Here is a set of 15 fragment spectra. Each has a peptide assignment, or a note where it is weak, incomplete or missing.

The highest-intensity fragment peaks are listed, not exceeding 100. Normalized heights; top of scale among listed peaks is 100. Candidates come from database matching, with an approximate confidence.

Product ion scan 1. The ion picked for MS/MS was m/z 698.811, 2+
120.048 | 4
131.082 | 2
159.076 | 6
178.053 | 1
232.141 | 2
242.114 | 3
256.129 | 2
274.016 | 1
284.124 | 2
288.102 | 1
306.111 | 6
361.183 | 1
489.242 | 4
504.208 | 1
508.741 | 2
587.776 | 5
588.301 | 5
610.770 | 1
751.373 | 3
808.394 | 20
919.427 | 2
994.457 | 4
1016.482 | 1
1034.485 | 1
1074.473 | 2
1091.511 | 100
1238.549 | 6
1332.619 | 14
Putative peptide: DPYQSM(+15.99)AVADQR
Match confidence: 90%
Other candidates: none close
Elemental formula: C57H89N17O22S | Intensity explained: 5% | From protein: SusC/RagA family TonB-linked outer membrane protein (BKM63_11500, A0A1J7BUI5) | Residues the ladder does not order: D1-Q4, S5-A7, A9-R12
Assignments:
- 489.242: y4
- 504.208: b4
- 588.301: y5

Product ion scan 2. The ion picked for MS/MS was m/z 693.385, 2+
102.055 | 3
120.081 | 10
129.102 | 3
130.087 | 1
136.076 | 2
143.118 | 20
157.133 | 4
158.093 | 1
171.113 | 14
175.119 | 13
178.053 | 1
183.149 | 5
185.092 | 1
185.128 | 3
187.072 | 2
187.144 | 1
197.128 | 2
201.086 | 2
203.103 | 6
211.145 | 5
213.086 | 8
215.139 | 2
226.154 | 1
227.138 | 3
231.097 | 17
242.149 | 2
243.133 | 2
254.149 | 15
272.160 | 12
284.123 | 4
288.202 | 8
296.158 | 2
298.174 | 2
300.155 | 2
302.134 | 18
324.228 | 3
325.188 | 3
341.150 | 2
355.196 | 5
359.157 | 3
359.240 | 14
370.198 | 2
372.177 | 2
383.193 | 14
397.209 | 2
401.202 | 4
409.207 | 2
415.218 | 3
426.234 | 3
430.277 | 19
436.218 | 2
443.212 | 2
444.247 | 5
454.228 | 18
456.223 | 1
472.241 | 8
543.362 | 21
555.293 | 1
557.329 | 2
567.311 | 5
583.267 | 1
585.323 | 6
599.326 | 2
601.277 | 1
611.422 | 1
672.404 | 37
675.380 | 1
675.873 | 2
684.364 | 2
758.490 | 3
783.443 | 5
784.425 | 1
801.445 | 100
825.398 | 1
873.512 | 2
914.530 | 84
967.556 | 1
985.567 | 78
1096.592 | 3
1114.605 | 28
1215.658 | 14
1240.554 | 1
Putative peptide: GLTEAIEEIAALR
Match confidence: 99%
Other candidates: none close
Elemental formula: C60H104N16O21 | Intensity explained: 88% | Residues the ladder does not order: G1-L2
Assignments:
- 102.055: imm. E
- 143.118: a2
- 157.133: int(AI-28)
- 158.093: y1-17
- 171.113: b2
- 175.119: y1
- 185.128: int(AI)
- 187.144: int(LT-28)
- 197.128: int(LT-18)
- 201.086: int(EA)
- 203.103: int(TE-28)
- 213.086: int(TE-18)
- 215.139: int(LT)
- 231.097: int(TE)
- 243.133: int(IE)
- 254.149: b3-18
- 272.160: b3
- 284.123: int(TEA-18)
- 288.202: y2
- 302.134: int(TEA)
- 359.240: y3
- 372.177: int(IEE)
- 383.193: b4-18
- 401.202: b4
- 415.218: int(LTEA)
- 430.277: y4
- 443.212: int(EAIE)
- 444.247: a5
- 454.228: b5-18
- 472.241: b5
- 543.362: y5
- 557.329: a6
- 567.311: b6-18
- 585.323: b6
- 599.326: y11-18^2
- 672.404: y6
- 784.425: y7-17
- 801.445: y7
- 825.398: b8-18
- 914.530: y8
- 967.556: y9-18
- 985.567: y9
- 1096.592: y10-18
- 1114.605: y10
- 1215.658: y11

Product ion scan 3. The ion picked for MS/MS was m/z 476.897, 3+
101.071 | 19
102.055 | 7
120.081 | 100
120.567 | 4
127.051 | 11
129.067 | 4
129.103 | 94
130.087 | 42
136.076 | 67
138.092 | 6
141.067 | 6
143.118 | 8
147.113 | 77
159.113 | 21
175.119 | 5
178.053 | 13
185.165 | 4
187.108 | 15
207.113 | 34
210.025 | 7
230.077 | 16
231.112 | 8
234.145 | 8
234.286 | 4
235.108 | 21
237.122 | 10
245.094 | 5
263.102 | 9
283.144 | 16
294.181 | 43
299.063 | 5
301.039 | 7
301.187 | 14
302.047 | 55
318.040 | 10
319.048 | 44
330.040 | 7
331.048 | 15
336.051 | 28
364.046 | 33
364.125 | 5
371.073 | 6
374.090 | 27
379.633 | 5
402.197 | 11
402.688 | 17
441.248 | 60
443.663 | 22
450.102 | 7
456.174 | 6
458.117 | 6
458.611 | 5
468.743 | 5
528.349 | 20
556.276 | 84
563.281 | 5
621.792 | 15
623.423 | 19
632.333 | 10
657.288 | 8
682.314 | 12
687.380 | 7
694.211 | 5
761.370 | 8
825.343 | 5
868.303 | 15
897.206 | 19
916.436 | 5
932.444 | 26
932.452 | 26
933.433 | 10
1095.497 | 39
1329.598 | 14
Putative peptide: VSFYGNENNKEK
Match confidence: 99%
Other candidates: none close
Elemental formula: C62H93N17O22 | Intensity explained: 37% | From protein: Calcineurin-like phosphoesterase (SAMN05444388_102505, A0A1M5JGP1) | Residues the ladder does not order: G5-N6, N8-E11
Assignments:
- 102.055: imm. E
- 120.081: imm. F
- 129.103: y1-18
- 130.087: y1-17
- 136.076: imm. Y
- 147.113: y1
- 159.113: a2
- 187.108: b2
- 621.792: y10^2
- 632.333: y5
- 761.370: y6
- 932.444: y8
- 1095.497: y9
- 1329.598: y11

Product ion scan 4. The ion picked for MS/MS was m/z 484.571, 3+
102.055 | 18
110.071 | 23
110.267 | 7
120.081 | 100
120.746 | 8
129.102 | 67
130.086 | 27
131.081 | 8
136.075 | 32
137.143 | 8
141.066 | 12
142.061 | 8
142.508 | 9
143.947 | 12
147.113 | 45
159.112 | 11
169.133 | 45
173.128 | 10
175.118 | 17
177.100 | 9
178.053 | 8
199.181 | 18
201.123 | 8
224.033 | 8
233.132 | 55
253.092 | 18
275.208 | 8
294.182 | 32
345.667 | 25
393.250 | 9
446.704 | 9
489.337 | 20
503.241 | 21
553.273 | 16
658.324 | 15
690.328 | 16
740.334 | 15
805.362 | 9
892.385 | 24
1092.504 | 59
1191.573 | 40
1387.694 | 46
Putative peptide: M(+15.99)IVSLSDHYQSR
Match confidence: 99%
Other candidates: none close
Elemental formula: C61H98N18O21S | Intensity explained: 36% | Residues the ladder does not order: M1-I2, Y9-S11
Assignments:
- 110.071: imm. H
- 136.075: imm. Y
- 175.118: y1
- 233.132: a2
- 345.667: y5^2
- 446.704: y7^2
- 503.241: y8^2
- 553.273: y4
- 690.328: y5
- 805.362: y6
- 892.385: y7
- 1092.504: y9
- 1191.573: y10

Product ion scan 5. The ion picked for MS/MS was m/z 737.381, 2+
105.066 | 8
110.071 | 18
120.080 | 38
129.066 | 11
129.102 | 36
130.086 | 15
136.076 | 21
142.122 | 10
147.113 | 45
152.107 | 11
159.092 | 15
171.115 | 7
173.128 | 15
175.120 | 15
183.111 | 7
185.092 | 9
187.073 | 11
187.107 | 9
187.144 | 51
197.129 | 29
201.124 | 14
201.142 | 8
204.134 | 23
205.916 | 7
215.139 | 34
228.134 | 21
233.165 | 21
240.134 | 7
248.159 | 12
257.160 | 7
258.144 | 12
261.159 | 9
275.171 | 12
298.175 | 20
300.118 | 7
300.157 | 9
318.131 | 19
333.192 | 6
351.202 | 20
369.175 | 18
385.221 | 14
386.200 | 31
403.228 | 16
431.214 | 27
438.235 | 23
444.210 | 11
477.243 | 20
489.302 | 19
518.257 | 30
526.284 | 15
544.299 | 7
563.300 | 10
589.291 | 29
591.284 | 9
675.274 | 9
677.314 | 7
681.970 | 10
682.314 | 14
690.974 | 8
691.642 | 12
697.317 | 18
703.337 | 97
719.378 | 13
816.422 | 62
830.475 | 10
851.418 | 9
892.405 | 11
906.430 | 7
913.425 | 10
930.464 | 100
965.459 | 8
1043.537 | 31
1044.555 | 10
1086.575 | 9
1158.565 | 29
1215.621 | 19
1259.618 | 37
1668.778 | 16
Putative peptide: LTTDLNLNADQQK
Match confidence: 99%
Other candidates: none close
Elemental formula: C61H104N18O24 | Intensity explained: 59% | From protein: LTXXQ motif family protein (SAMN05444388_11379, A0A1M5UB45) | Residues the ladder does not order: L1-T2
Assignments:
- 129.102: y1-18
- 130.086: y1-17
- 147.113: y1
- 187.073: int(AD)
- 187.144: a2
- 197.129: b2-18
- 215.139: b2
- 228.134: int(LN)
- 257.160: y2-18
- 258.144: y2-17
- 275.171: y2
- 298.175: b3-18
- 300.118: int(TTD-18)
- 318.131: int(TTD)
- 385.221: y3-18
- 386.200: y3-17
- 403.228: y3
- 431.214: b4
- 444.210: int(TDLN)
- 518.257: y4
- 526.284: b5-18
- 544.299: b5
- 589.291: y5
- 703.337: y6
- 816.422: y7
- 913.425: y8-17
- 930.464: y8
- 1043.537: y9
- 1158.565: y10
- 1259.618: y11

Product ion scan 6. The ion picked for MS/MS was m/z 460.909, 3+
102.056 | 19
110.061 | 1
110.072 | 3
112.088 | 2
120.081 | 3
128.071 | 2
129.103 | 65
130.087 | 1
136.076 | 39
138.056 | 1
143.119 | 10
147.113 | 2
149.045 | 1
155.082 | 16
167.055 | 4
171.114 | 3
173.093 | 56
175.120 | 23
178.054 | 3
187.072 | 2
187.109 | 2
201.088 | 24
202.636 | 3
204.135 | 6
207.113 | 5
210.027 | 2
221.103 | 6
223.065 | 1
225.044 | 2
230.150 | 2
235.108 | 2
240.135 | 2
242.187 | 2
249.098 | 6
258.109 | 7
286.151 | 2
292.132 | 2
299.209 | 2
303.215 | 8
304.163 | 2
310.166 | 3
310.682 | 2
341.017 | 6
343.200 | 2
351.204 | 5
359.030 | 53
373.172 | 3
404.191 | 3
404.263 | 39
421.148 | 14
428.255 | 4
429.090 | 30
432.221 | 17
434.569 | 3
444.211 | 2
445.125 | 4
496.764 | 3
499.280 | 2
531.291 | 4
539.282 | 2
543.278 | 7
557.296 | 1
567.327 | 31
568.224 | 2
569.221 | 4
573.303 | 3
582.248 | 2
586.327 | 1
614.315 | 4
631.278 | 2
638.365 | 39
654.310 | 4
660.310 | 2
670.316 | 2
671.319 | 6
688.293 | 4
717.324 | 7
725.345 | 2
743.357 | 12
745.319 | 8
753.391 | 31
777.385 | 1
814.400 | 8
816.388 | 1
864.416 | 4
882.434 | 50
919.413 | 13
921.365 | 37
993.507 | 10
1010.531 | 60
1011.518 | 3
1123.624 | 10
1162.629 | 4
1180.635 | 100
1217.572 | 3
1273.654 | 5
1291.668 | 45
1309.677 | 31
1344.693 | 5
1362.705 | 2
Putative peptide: AEGLKEDAYTKR
Match confidence: 99%
Other candidates: none close
Elemental formula: C59H97N17O21 | Intensity explained: 63% | Residues the ladder does not order: none
Assignments:
- 102.056: imm. E
- 112.088: imm. R-17
- 136.076: imm. Y
- 143.119: int(GL-28)
- 171.114: int(GL)
- 173.093: a2
- 175.120: y1
- 187.072: int(EG)
- 201.088: b2
- 202.636: y3^2
- 207.113: int(AY-28)
- 230.150: int(TK)
- 235.108: int(AY)
- 242.187: int(LK)
- 258.109: b3
- 299.209: int(GLK)
- 303.215: y2
- 310.682: y5-18^2
- 373.172: int(KED)
- 404.263: y3
- 428.255: int(EGLK)
- 444.211: int(KEDA)
- 496.764: y8-18^2
- 567.327: y4
- 638.365: y5
- 725.345: b7-18
- 743.357: b7
- 753.391: y6
- 814.400: b8
- 864.416: y7-18
- 882.434: y7
- 993.507: y8-17
- 1010.531: y8
- 1123.624: y9
- 1162.629: y10-18
- 1180.635: y10
- 1291.668: y11-18
- 1309.677: y11

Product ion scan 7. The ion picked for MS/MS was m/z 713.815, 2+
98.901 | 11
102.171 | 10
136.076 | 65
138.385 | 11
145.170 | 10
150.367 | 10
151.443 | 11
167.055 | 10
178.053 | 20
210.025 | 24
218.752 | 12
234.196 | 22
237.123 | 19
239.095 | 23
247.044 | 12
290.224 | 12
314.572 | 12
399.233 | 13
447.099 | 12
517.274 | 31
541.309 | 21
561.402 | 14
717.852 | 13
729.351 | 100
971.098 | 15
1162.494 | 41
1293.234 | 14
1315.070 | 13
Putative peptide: YTGDFNPDGSPTR
Match confidence: 90%
Other candidates: none close
Elemental formula: C61H87N17O23 | Intensity explained: 44% | Residues the ladder does not order: Y1-T2, G3-N6, P7-D8, G9-R13
Assignments:
- 136.076: imm. Y
- 237.123: a2
- 517.274: y5
- 729.351: y7
- 1162.494: y11

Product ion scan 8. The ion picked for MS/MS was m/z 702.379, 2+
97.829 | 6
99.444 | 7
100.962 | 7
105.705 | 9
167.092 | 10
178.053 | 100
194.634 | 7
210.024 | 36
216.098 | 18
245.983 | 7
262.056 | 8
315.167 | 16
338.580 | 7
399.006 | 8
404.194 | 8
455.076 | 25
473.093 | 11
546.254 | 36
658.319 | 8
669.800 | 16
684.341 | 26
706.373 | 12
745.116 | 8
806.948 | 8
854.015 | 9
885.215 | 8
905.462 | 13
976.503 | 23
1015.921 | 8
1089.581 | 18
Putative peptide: NTVIAAQSGVAGSTK
Match confidence: 90%
Other candidates: none close
Elemental formula: C58H102N18O22 | Intensity explained: 21% | From protein: UDP-3-O-acylglucosamine N-acyltransferase (lpxD, A0A1M5SPK6) | Residues the ladder does not order: N1-T2, A6-Q7, S8-K15
Assignments:
- 216.098: b2
- 315.167: b3
- 706.373: y8
- 905.462: y10
- 976.503: y11
- 1089.581: y12

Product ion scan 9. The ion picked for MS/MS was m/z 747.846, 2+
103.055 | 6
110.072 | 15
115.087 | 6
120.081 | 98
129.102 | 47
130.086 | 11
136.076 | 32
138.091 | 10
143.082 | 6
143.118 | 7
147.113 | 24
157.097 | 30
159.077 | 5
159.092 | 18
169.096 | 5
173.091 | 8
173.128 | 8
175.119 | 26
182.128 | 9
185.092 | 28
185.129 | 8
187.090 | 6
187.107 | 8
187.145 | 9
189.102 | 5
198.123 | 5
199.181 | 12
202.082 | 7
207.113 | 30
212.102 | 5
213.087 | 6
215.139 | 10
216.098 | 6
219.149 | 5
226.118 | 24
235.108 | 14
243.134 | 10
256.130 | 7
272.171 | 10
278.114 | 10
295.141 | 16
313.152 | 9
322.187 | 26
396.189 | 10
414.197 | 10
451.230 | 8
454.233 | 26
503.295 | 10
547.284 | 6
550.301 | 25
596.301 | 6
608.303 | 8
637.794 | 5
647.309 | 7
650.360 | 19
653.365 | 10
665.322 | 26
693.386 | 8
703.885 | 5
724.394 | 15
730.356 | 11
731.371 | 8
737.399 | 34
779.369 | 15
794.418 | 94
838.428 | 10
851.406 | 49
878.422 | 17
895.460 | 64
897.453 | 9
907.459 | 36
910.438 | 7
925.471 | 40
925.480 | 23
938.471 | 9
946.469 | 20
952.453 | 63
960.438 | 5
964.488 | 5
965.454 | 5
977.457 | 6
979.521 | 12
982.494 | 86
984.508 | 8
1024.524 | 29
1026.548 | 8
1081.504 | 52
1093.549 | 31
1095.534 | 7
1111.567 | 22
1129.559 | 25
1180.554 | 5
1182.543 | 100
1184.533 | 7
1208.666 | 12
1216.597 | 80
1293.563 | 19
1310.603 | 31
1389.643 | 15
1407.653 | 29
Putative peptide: SPQTETWDVEFR
Match confidence: 99%
Other candidates: none close
Elemental formula: C66H95N17O23 | Intensity explained: 35% | From protein: Uncharacterized protein (SAMN05444388_10644, A0A1M5PU15) | Residues the ladder does not order: none
Assignments:
- 120.081: imm. F
- 157.097: a2
- 159.092: imm. W
- 175.119: y1
- 185.092: b2
- 295.141: b3-18
- 313.152: b3
- 322.187: y2
- 396.189: b4-18
- 414.197: b4
- 451.230: y3
- 550.301: y4
- 647.309: y5-18
- 665.322: y5
- 851.406: y6
- 952.453: y7
- 1081.504: y8
- 1182.543: y9
- 1293.563: y10-17
- 1310.603: y10
- 1389.643: y11-18
- 1407.653: y11

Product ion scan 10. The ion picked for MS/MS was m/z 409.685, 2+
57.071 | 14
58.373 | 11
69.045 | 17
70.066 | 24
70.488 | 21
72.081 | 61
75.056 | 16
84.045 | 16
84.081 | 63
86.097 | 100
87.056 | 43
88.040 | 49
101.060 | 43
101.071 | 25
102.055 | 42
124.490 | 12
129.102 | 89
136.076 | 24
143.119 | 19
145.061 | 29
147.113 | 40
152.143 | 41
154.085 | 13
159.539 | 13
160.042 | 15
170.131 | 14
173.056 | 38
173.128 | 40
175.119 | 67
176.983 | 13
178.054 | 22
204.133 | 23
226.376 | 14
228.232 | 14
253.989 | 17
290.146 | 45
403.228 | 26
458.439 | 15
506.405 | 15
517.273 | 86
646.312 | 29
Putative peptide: DGENIDR
Match confidence: 99%
Other candidates: none close
Elemental formula: C31H51N11O15 | Intensity explained: 43% | From protein: Small ribosomal subunit protein bS21 (rpsU, A5FIL0) | Residues the ladder does not order: D1-G2
Assignments:
- 84.045: imm. E-18
- 86.097: imm. L/I
- 87.056: imm. N
- 88.040: a1
- 102.055: imm. E
- 145.061: a2
- 173.056: b2
- 175.119: y1
- 290.146: y2
- 403.228: y3
- 517.273: y4
- 646.312: y5

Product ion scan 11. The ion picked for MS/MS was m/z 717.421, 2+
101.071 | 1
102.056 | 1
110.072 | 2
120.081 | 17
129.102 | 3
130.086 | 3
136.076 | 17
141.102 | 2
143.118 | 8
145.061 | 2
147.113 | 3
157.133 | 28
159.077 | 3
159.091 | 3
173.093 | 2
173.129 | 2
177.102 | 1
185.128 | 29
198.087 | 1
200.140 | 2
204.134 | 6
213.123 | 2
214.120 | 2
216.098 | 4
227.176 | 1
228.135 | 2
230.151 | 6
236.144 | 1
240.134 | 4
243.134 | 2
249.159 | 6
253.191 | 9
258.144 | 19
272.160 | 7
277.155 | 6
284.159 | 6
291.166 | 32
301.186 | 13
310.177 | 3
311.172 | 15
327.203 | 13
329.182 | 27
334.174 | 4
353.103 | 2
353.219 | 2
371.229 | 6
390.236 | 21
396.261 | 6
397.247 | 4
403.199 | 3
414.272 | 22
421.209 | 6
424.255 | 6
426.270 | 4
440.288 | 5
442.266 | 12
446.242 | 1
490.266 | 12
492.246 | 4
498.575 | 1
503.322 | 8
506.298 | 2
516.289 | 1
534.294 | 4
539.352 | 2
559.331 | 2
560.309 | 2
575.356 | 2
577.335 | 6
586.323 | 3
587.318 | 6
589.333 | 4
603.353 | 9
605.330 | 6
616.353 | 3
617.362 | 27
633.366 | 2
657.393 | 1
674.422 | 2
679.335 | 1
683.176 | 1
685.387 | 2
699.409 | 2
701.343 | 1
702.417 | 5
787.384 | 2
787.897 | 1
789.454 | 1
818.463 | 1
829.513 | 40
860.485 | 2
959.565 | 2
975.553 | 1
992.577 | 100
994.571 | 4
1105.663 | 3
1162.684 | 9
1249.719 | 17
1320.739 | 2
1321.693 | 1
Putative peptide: unassigned

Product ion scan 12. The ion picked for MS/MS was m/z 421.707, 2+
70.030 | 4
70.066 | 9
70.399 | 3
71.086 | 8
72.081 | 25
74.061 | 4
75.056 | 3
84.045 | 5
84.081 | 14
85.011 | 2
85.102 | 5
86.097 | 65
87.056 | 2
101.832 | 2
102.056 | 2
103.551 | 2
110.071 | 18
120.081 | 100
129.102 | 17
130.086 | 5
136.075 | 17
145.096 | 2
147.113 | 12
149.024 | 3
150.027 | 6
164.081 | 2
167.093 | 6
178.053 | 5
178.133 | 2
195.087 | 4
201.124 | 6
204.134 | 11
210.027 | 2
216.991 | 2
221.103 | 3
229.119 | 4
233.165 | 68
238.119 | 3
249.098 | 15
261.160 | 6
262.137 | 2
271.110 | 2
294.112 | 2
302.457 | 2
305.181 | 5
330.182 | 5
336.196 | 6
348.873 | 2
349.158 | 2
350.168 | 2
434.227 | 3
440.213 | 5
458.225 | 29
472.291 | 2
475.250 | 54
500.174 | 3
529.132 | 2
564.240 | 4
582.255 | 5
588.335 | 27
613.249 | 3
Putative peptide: none found

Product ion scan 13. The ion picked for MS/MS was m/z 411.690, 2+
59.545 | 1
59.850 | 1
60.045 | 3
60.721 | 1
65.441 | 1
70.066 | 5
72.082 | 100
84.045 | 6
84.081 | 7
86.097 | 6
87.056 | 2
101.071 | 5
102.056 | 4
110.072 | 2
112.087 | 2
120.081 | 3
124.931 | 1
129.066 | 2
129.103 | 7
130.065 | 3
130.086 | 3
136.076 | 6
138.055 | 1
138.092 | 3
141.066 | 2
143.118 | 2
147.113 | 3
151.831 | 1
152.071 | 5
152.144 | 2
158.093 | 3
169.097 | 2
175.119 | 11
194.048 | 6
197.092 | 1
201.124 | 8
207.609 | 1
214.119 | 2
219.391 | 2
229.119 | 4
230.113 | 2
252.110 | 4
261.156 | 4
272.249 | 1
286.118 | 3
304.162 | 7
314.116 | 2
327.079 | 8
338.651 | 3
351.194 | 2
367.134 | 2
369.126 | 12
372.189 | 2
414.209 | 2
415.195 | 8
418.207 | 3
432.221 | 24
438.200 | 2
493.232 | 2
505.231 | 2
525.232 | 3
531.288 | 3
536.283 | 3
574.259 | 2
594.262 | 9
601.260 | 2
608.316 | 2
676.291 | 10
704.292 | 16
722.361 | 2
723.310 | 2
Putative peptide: no confident match

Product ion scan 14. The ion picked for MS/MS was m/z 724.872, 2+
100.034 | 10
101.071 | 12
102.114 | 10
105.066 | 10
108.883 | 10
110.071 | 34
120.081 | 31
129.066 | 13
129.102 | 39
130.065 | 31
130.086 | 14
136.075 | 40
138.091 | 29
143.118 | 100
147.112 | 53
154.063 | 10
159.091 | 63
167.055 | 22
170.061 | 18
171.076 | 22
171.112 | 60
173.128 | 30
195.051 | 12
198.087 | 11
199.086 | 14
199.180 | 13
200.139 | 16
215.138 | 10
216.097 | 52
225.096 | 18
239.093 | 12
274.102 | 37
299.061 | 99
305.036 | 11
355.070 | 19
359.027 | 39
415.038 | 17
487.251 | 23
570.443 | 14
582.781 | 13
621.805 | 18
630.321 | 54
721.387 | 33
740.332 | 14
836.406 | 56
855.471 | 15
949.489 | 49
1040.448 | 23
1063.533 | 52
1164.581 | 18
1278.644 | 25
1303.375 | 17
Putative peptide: AVNTNLDFENAIK
Match confidence: 99%
Other candidates: none close
Elemental formula: C63H101N17O22 | Intensity explained: 36% | From protein: Hypothetical lipoprotein (Fjoh_0159, A5FNM6) | Residues the ladder does not order: A1-V2, F8-I12
Assignments:
- 120.081: imm. F
- 129.102: y1-18
- 130.086: y1-17
- 143.118: a2
- 147.112: y1
- 171.112: b2
- 721.387: y6
- 836.406: y7
- 949.489: y8
- 1063.533: y9
- 1164.581: y10
- 1278.644: y11

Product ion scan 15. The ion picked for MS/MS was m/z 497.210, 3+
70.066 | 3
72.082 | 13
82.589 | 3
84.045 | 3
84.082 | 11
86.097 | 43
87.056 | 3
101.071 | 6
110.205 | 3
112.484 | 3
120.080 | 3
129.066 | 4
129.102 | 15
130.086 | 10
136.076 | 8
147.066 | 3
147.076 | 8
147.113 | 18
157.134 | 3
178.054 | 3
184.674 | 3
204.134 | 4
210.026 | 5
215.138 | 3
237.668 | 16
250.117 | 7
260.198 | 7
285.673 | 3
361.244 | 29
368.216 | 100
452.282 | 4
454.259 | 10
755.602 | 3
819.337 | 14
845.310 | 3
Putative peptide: unknown

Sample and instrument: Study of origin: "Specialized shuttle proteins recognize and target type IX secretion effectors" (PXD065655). Sample source (organism): Flavobacterium johnsoniae. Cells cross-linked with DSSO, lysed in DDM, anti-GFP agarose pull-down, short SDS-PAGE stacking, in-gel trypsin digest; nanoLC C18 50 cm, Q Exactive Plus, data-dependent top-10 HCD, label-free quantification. Digestion of the proteins employed trypsin. Acquisition was done on Q Exactive Plus. Multiply charged fragments may be listed at their singly charged m/z, since the data were charge-deconvoluted.